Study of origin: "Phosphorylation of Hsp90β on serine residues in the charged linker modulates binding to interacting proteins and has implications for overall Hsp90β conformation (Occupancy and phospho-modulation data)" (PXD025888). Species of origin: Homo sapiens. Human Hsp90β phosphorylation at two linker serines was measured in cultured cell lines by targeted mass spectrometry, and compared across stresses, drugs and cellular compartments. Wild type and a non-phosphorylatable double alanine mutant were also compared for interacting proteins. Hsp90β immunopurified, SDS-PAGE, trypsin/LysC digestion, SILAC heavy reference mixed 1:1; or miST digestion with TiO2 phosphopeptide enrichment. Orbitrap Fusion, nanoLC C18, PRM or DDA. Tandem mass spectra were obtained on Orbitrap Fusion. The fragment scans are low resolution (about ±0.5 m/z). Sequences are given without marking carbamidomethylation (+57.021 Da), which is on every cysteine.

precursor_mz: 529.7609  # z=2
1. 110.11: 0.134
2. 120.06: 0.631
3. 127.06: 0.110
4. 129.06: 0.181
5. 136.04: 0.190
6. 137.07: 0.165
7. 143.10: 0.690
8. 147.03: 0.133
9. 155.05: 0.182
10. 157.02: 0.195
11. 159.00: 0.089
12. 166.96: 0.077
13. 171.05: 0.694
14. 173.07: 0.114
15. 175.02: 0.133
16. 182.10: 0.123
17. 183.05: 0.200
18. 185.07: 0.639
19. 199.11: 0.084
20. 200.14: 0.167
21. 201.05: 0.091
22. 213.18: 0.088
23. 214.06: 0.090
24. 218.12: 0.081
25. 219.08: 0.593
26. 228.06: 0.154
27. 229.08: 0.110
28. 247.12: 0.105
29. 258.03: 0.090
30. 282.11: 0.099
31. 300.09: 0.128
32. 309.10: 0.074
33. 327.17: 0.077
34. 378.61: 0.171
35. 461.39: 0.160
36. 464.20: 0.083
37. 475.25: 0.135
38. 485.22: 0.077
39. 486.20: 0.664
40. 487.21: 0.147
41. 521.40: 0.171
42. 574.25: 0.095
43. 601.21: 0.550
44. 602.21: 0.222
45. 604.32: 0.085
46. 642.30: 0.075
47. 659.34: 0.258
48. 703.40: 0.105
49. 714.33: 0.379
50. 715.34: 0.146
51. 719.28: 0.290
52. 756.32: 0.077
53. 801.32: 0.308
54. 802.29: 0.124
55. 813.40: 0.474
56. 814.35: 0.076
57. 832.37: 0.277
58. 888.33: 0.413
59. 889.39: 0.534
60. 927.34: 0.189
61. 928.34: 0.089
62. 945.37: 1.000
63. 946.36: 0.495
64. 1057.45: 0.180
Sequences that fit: {"LGSSLDWDR(+10)": "confident"}
Molecular formula: C39[13C]6H69N9[15N]4O16
Intensity explained: 49%
Protein's organism: Homo sapiens
Order taken from the database: none
Fragment matches:
y1	185.07
y2	300.09
y3	486.20
y4	601.21
y5	714.33
y6	801.32
y7	888.33
y8	945.37
b2	171.05
b3	258.03
y1-H2O	166.96
y2-H2O	282.11
y8-H2O	927.34
b4-H2O	327.17
a2	143.10
imm(W)	159.00
y3 isotope	487.21
y4 isotope	602.21
y5 isotope	715.34
y6 isotope	802.29
y8 isotope	946.36